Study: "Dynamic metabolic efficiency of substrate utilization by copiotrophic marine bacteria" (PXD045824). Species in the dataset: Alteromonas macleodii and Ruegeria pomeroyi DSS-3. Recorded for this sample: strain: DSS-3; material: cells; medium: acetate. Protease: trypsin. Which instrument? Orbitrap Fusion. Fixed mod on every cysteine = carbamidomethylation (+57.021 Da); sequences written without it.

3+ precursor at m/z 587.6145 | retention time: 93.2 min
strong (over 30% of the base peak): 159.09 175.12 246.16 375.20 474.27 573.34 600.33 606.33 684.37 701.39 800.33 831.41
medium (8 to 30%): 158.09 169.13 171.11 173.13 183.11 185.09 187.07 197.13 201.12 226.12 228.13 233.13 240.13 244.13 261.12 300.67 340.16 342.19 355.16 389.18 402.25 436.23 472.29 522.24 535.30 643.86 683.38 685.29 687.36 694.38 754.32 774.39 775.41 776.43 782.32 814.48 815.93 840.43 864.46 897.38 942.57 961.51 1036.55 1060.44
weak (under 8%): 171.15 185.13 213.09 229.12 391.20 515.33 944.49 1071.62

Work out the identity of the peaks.
158.09 = y1-NH3; 175.12 = y1; 185.09 = int(DP-CO); 201.12 = int(VE-CO); 213.09 = int(DP); 226.12 = b2-H2O; 228.13 = int(QV); 229.12 = int(VE); 233.13 = int(PY-CO); 244.13 = b2; 246.16 = y2; 261.12 = int(PY); 342.19 = y6-H2O++; 375.20 = y3; 389.18 = int(PYQ); 391.20 = b3; 474.27 = y4; 522.24 = b4; 573.34 = y5; 683.38 = y6-H2O; 684.37 = y6-NH3; 701.39 = y6; 782.32 = b6-H2O; 800.33 = b6; 864.46 = y7; 897.38 = b7; 944.49 = y8-NH3; 961.51 = y8; 1060.44 = b8

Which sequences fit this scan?
KDFMYDPYQVVEAR
Match probability: 99%
Close rivals: n/a

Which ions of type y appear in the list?
y1, y2, y3, y4, y5, y6, y7 and y8.

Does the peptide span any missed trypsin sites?
The count is 1, after K1.

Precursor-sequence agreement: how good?
Theoretical m/z = 587.6153, thus error = -1.3 ppm.

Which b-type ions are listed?
b2, b3, b4, b6, b7 and b8.